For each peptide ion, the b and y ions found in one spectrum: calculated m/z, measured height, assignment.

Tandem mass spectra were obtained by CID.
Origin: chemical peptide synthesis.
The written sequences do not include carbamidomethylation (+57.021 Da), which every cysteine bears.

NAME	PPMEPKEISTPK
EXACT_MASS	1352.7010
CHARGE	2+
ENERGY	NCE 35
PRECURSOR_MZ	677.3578
|| mz || Rel. Int. || annotation ||
|| 195.113 || 2 || b2 ||
|| 244.166 || 22 || y2 ||
|| 326.153 || 4 || b3 ||
|| 345.213 || 14 || y3 ||
|| 405.197 || 25 || b7^2 ||
|| 432.245 || 13 || y4 ||
|| 450.263 || 8 || y8^2 ||
|| 455.196 || 21 || b4 ||
|| 505.255 || 19 || b9^2 ||
|| 514.785 || 1 || y9^2 ||
|| 545.329 || 8 || y5 ||
|| 552.249 || 9 || b5 ||
|| 555.779 || 14 || b10^2 ||
|| 580.305 || 12 || y10^2 ||
|| 628.831 || 100 || y11^2 ||
|| 802.467 || 1 || y7 ||
|| 809.386 || 11 || b7 ||
|| 899.520 || 36 || y8 ||
|| 922.470 || 12 || b8 ||
|| 1009.502 || 8 || b9 ||
|| 1028.562 || 10 || y9 ||
|| 1110.550 || 34 || b10 ||
|| 1159.603 || 6 || y10 ||
|| 1207.603 || 8 || b11 ||
|| 1256.656 || 6 || y11 ||
$$$$

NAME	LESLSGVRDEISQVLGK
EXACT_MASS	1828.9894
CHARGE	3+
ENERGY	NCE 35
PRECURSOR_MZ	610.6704
|| mz || Rel. Int. || annotation ||
|| 204.134 || 1 || y2 ||
|| 243.134 || 9 || b2 ||
|| 316.192 || 1 || y6^2 ||
|| 317.218 || 1 || y3 ||
|| 330.166 || 2 || b3 ||
|| 372.734 || 1 || y7^2 ||
|| 416.287 || 1 || y4 ||
|| 421.740 || 1 || b8^2 ||
|| 437.256 || 1 || y8^2 ||
|| 443.250 || 1 || b4 ||
|| 479.254 || 1 || b9^2 ||
|| 530.282 || 1 || b5 ||
|| 543.775 || 1 || b10^2 ||
|| 544.345 || 2 || y5 ||
|| 572.820 || 4 || y10^2 ||
|| 587.304 || 1 || b6 ||
|| 600.317 || 4 || b11^2 ||
|| 622.354 || 2 || y11^2 ||
|| 631.377 || 4 || y6 ||
|| 643.833 || 1 || b12^2 ||
|| 650.865 || 10 || y12^2 ||
|| 686.372 || 1 || b7 ||
|| 694.381 || 20 || y13^2 ||
|| 744.461 || 2 || y7 ||
|| 750.923 || 9 || y14^2 ||
|| 757.396 || 3 || b14^2 ||
|| 794.439 || 100 || y15^2 ||
|| 813.938 || 2 || b15^2 ||
|| 842.449 || 1 || b16^2 ||
|| 842.473 || 1 || b8 ||
|| 858.960 || 8 || y16^2 ||
|| 873.504 || 1 || y8 ||
|| 957.500 || 1 || b9 ||
|| 988.531 || 1 || y9 ||
|| 1086.543 || 1 || b10 ||
|| 1144.632 || 1 || y10 ||
|| 1199.627 || 1 || b11 ||
|| 1243.700 || 1 || y11 ||
|| 1300.722 || 1 || y12 ||
|| 1387.754 || 1 || y13 ||
|| 1500.838 || 1 || y14 ||
$$$$

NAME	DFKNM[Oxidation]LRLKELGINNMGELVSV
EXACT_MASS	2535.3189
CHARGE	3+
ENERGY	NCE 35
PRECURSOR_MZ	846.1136
|| mz || Rel. Int. || annotation ||
|| 253.124 || 1 || b4^2 ||
|| 263.103 || 1 || b2 ||
|| 304.187 || 4 || y3 ||
|| 383.184 || 2 || b6^2 ||
|| 391.198 || 2 || b3 ||
|| 417.271 || 5 || y4 ||
|| 461.234 || 4 || b7^2 ||
|| 505.241 || 4 || b4 ||
|| 517.776 || 3 || b8^2 ||
|| 546.313 || 4 || y5 ||
|| 603.335 || 7 || y6 ||
|| 646.345 || 11 || b10^2 ||
|| 652.276 || 7 || b5 ||
|| 702.887 || 28 || b11^2 ||
|| 731.398 || 35 || b12^2 ||
|| 734.375 || 50 || y7 ||
|| 765.360 || 20 || b6 ||
|| 787.940 || 100 || b13^2 ||
|| 886.490 || 6 || y16^2 ||
|| 901.983 || 25 || b15^2 ||
|| 921.461 || 7 || b7 ||
|| 943.032 || 9 || y17^2 ||
|| 962.461 || 9 || y9 ||
|| 967.503 || 35 || b16^2 ||
|| 996.014 || 16 || b17^2 ||
|| 1016.550 || 6 || y18^2 ||
|| 1034.545 || 5 || b8 ||
|| 1073.572 || 17 || y19^2 ||
|| 1075.545 || 6 || y10 ||
|| 1132.567 || 5 || y11 ||
|| 1137.619 || 11 || y20^2 ||
|| 1162.640 || 7 || b9 ||
|| 1211.153 || 25 || y21^2 ||
|| 1245.651 || 4 || y12 ||
|| 1291.683 || 1 || b10 ||
|| 1374.693 || 3 || y13 ||
|| 1404.767 || 2 || b11 ||
|| 1461.788 || 2 || b12 ||
|| 1574.872 || 1 || b13 ||
|| 1615.872 || 1 || y15 ||
|| 1688.915 || 1 || b14 ||
$$$$

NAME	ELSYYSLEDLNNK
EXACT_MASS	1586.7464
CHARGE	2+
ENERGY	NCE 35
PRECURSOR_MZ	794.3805
|| mz || Rel. Int. || annotation ||
|| 243.134 || 2 || b2 ||
|| 261.156 || 5 || y2 ||
|| 330.166 || 3 || b3 ||
|| 375.199 || 21 || y3 ||
|| 466.738 || 1 || y8^2 ||
|| 488.283 || 12 || y4 ||
|| 493.229 || 4 || b4 ||
|| 548.269 || 3 || y9^2 ||
|| 603.310 || 44 || y5 ||
|| 629.801 || 5 || y10^2 ||
|| 656.293 || 13 || b5 ||
|| 673.317 || 14 || y11^2 ||
|| 729.859 || 1 || y12^2 ||
|| 732.352 || 52 || y6 ||
|| 743.325 || 6 || b6 ||
|| 845.436 || 28 || y7 ||
|| 856.409 || 6 || b7 ||
|| 932.468 || 100 || y8 ||
|| 985.451 || 9 || b8 ||
|| 1095.532 || 68 || y9 ||
|| 1100.478 || 6 || b9 ||
|| 1213.562 || 11 || b10 ||
|| 1258.595 || 14 || y10 ||
|| 1327.605 || 6 || b11 ||
|| 1345.627 || 26 || y11 ||
|| 1441.648 || 3 || b12 ||
$$$$

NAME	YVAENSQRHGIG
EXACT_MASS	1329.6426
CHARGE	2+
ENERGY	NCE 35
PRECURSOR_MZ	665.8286
|| mz || Rel. Int. || annotation ||
|| 189.123 || 1 || y2 ||
|| 246.145 || 1 || y3 ||
|| 263.139 || 8 || b2 ||
|| 334.176 || 3 || b3 ||
|| 334.185 || 3 || y6^2 ||
|| 377.701 || 1 || y7^2 ||
|| 383.204 || 9 || y4 ||
|| 434.723 || 10 || y8^2 ||
|| 463.219 || 4 || b4 ||
|| 474.730 || 1 || b8^2 ||
|| 499.244 || 9 || y9^2 ||
|| 534.763 || 64 || y10^2 ||
|| 539.305 || 11 || y5 ||
|| 543.260 || 20 || b9^2 ||
|| 571.771 || 84 || b10^2 ||
|| 577.262 || 4 || b5 ||
|| 584.297 || 10 || y11^2 ||
|| 628.313 || 100 || b11^2 ||
|| 754.395 || 14 || y7 ||
|| 792.352 || 1 || b7 ||
|| 868.438 || 29 || y8 ||
|| 948.453 || 17 || b8 ||
|| 997.481 || 13 || y9 ||
|| 1068.518 || 29 || y10 ||
|| 1085.512 || 9 || b9 ||
|| 1142.534 || 1 || b10 ||
$$$$

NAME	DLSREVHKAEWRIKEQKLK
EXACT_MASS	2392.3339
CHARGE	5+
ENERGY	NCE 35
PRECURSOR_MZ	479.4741
|| mz || Rel. Int. || annotation ||
|| 147.113 || 1 || y1 ||
|| 229.118 || 3 || b2 ||
|| 236.629 || 1 || b4^2 ||
|| 258.501 || 1 || y6^3 ||
|| 258.679 || 1 || y4^2 ||
|| 260.197 || 2 || y2 ||
|| 296.196 || 1 || y7^3 ||
|| 301.151 || 1 || b5^2 ||
|| 316.150 || 1 || b3 ||
|| 322.510 || 1 || b8^3 ||
|| 323.200 || 1 || y5^2 ||
|| 346.189 || 1 || b9^3 ||
|| 348.229 || 2 || y8^3 ||
|| 388.292 || 1 || y3 ||
|| 389.204 || 1 || b10^3 ||
|| 410.256 || 100 || y9^3 ||
|| 419.214 || 4 || b7^2 ||
|| 443.790 || 2 || y7^2 ||
|| 451.230 || 8 || b11^3 ||
|| 453.270 || 49 || y10^3 ||
|| 472.251 || 19 || b4 ||
|| 483.262 || 5 || b8^2 ||
|| 503.264 || 1 || b12^3 ||
|| 516.350 || 4 || y4 ||
|| 518.780 || 4 || b9^2 ||
|| 519.647 || 14 || y12^3 ||
|| 565.334 || 19 || y13^3 ||
|| 583.302 || 91 || b10^2 ||
|| 583.657 || 91 || b14^3 ||
|| 598.356 || 2 || y14^3 ||
|| 601.294 || 25 || b5 ||
|| 614.880 || 2 || y9^2 ||
|| 626.671 || 6 || b15^3 ||
|| 645.393 || 2 || y5 ||
|| 669.357 || 3 || b16^3 ||
|| 676.341 || 1 || b11^2 ||
|| 700.362 || 9 || b6 ||
|| 712.055 || 2 || b17^3 ||
|| 714.920 || 9 || y11^2 ||
|| 722.415 || 1 || y17^3 ||
|| 754.392 || 1 || b12^2 ||
|| 773.488 || 1 || y6 ||
|| 778.967 || 1 || y12^2 ||
|| 837.421 || 5 || b7 ||
|| 847.497 || 1 || y13^2 ||
|| 874.981 || 1 || b14^2 ||
|| 886.572 || 1 || y7 ||
|| 897.031 || 1 || y14^2 ||
|| 939.503 || 1 || b15^2 ||
|| 965.516 || 1 || b8 ||
|| 1003.532 || 1 || b16^2 ||
|| 1036.553 || 1 || b9 ||
|| 1042.673 || 1 || y8 ||
$$$$

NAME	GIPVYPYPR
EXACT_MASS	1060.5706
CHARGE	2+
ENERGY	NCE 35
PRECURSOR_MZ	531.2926
|| mz || Rel. Int. || annotation ||
|| 171.113 || 1 || b2 ||
|| 175.119 || 1 || y1 ||
|| 268.166 || 1 || b3 ||
|| 272.172 || 1 || y2 ||
|| 348.179 || 1 || y5^2 ||
|| 367.234 || 2 || b4 ||
|| 435.235 || 1 || y3 ||
|| 446.240 || 100 || y7^2 ||
|| 532.288 || 1 || y4 ||
|| 627.350 || 1 || b6 ||
|| 695.351 || 6 || y5 ||
|| 790.413 || 1 || b7 ||
|| 794.420 || 1 || y6 ||
|| 887.466 || 1 || b8 ||
|| 891.472 || 4 || y7 ||
$$$$

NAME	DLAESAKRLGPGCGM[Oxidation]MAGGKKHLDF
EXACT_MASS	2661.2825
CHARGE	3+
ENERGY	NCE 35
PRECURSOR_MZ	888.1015
|| mz || Rel. Int. || annotation ||
|| 281.113 || 1 || y2 ||
|| 300.155 || 5 || b3 ||
|| 330.179 || 1 || y5^2 ||
|| 358.185 || 2 || b7^2 ||
|| 394.197 || 3 || y3 ||
|| 394.227 || 3 || y6^2 ||
|| 429.198 || 6 || b4 ||
|| 436.235 || 1 || b8^2 ||
|| 451.248 || 1 || y8^2 ||
|| 486.767 || 3 || y9^2 ||
|| 516.230 || 4 || b5 ||
|| 521.288 || 2 || b10^2 ||
|| 531.256 || 43 || y4 ||
|| 552.287 || 3 || y10^2 ||
|| 587.267 || 9 || b6 ||
|| 598.325 || 2 || b12^2 ||
|| 625.805 || 4 || y11^2 ||
|| 654.315 || 3 || y12^2 ||
|| 659.351 || 18 || y5 ||
|| 678.340 || 5 || b13^2 ||
|| 715.362 || 4 || b7 ||
|| 734.331 || 5 || y13^2 ||
|| 762.841 || 9 || y14^2 ||
|| 787.446 || 11 || y6 ||
|| 811.368 || 16 || y15^2 ||
|| 839.879 || 83 || y16^2 ||
|| 844.468 || 27 || y7 ||
|| 845.889 || 19 || b16^2 ||
|| 871.463 || 37 || b8 ||
|| 881.408 || 2 || b17^2 ||
|| 896.421 || 8 || y17^2 ||
|| 901.489 || 15 || y8 ||
|| 909.918 || 3 || b18^2 ||
|| 938.429 || 6 || b19^2 ||
|| 972.526 || 19 || y9 ||
|| 974.471 || 43 || y18^2 ||
|| 984.547 || 19 || b9 ||
|| 1002.477 || 30 || b20^2 ||
|| 1038.519 || 20 || y19^2 ||
|| 1041.569 || 33 || b10 ||
|| 1066.524 || 100 || b21^2 ||
|| 1074.037 || 7 || y20^2 ||
|| 1103.567 || 13 || y10 ||
|| 1135.054 || 12 || b22^2 ||
|| 1138.621 || 1 || b11 ||
|| 1191.596 || 9 || b23^2 ||
|| 1195.643 || 6 || b12 ||
|| 1250.602 || 6 || y11 ||
|| 1307.624 || 3 || y12 ||
|| 1355.674 || 1 || b13 ||
|| 1412.695 || 1 || b14 ||
|| 1467.654 || 2 || y13 ||
|| 1559.730 || 1 || b15 ||
|| 1621.728 || 2 || y15 ||
|| 1678.750 || 1 || y16 ||
|| 1690.771 || 1 || b16 ||
|| 1818.830 || 1 || b18 ||
$$$$